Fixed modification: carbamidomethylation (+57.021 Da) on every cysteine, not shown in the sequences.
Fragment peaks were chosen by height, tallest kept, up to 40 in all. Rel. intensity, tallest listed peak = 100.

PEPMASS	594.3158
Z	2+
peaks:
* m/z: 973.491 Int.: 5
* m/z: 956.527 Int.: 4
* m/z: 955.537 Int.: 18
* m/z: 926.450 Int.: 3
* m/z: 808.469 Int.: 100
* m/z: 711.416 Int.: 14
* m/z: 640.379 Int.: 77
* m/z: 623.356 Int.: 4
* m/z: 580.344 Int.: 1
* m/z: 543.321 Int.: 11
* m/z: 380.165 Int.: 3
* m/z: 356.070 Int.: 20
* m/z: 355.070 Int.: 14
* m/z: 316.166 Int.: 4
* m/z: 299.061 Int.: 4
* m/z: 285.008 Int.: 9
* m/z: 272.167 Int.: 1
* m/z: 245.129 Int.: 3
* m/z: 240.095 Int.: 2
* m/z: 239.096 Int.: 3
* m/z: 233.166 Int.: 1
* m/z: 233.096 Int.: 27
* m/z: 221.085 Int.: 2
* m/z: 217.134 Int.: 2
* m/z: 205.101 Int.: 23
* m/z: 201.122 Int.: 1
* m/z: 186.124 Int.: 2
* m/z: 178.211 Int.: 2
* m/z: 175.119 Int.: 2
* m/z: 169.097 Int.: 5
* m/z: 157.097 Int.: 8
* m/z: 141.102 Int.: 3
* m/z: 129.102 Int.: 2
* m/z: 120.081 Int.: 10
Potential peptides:
* TMFPAPPLSAR	0.99
Formula: C54H86N14O14S; Theoretical neutral mass: 1186.6169 Da; Precursor mass error: +0.2 ppm; Share of listed intensity explained: 79%; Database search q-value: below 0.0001; Residues the ladder does not order: T1-M2, P7-A10
Assigned peaks: y8 (808.469) | y6 (640.379) | b2 (233.096) | a2 (205.101) | y9 (955.537) | y7 (711.416) | y5 (543.321) | imm. F (120.081) | internal PA (169.097) | y6-NH3 (623.356) | internal FPA (316.166) | internal FP (245.129) | internal PA-CO (141.102) | b3 (380.165) | internal FP-CO (217.134) | y1 (175.119) | internal LS (201.122) | y5^2 (272.167)

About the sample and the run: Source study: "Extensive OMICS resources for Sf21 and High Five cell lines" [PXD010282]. Organisms in this study: Spodoptera frugiperda and Trichoplusia ni. Sample details: strain: High Five; material: cells; extract: tryptic peptides, high pH reversed-phase prefractionated; method: MaxQuant Andromeda peak list, HCD FTMS. Digest: trypsin. The software merged each recognised isotope cluster into one peak at charge 1.